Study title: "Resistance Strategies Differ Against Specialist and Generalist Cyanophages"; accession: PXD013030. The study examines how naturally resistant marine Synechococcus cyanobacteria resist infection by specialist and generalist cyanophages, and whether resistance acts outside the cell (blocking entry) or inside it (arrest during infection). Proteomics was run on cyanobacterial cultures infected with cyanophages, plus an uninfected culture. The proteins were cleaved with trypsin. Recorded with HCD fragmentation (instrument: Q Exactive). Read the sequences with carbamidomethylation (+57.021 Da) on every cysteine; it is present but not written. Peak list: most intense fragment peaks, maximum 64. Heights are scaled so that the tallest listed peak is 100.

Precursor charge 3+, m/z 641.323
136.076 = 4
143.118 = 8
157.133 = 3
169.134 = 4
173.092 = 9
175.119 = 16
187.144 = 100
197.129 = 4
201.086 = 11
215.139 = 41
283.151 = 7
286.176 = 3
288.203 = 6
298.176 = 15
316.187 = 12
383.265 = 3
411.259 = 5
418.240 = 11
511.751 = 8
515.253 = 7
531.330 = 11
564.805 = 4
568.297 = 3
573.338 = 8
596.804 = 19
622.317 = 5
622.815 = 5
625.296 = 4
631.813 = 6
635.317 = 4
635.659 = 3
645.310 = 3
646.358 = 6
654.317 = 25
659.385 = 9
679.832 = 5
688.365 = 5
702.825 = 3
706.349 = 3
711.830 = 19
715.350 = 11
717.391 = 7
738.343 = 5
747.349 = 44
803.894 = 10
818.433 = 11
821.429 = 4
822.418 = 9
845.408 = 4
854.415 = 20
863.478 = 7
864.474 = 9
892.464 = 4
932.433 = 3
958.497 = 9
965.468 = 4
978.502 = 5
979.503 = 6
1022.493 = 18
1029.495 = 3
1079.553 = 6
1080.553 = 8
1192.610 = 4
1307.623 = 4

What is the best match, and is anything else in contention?
TLTIADN(+0.98)GIGM(+15.99)TADEVKR
Chance of being right: 0.99

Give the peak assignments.
175.119 y1, 531.330 y4, 646.358 y5, 717.391 y6, 818.433 y7, 965.468 y8, 1022.493 y9, 511.751 y9++, 568.297 y10++, 1192.610 y11, 596.804 y11++, 1307.623 y12, 654.317 y12++, 711.830 y13++, 747.349 y14++, 803.894 y15++, 854.415 y16++, 215.139 b2, 316.187 b3, 958.497 y9-CH4SO, 564.805 y11-CH4SO++, 622.317 y12-CH4SO++, 645.310 y12-H2O++, 679.832 y13-CH4SO++, 702.825 y13-H2O++, 715.350 y14-CH4SO++, 738.343 y14-H2O++, 822.418 y16-CH4SO++, 845.408 y16-H2O++, 197.129 b2-H2O, 298.176 b3-H2O, 411.259 b4-H2O, 187.144 a2, 635.317 precursor-H2O+++, 173.092 internal TA, 286.176 internal TIA, 622.815 y12-CH4SO++ isotope

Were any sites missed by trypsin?
n = 1; after K17.

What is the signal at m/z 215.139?
At m/z 215.139: b2, corresponding to the first 2 residues (TL), charge 1+.